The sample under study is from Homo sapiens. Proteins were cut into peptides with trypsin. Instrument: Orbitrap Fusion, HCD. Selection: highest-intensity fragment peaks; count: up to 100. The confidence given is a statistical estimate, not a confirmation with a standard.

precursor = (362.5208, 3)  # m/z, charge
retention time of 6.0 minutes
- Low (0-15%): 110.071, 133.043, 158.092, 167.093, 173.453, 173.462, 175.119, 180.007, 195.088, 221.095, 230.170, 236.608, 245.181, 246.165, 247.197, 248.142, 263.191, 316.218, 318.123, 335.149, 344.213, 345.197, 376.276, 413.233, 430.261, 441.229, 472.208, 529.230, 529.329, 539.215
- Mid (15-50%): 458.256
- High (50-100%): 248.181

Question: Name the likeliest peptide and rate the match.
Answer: (+229.16)-NNVGHC(+57.02)R - near certain, 99%

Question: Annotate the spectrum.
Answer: y1 at 175.12, y2 at 335.15, y3 at 472.21, y3²⁺ at 236.61, y4 at 529.23, b1 at 344.21, b2 at 458.26, y1-NH3 at 158.09, y2-NH3 at 318.12, b2-NH3 at 441.23, a1 at 316.22, a2 at 430.26, a3 at 529.33, Imm-H at 110.07, Imm-C(cam) at 133.04, tag ion at 230.17

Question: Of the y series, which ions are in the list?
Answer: y1, y2, y3 and y4.

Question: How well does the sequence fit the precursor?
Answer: With a calculated m/z of 362.5206, the error comes to +0.6 ppm.

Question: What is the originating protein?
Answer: Beta-defensin 125 (DEFB125, Q8N687), residues 30 to 36.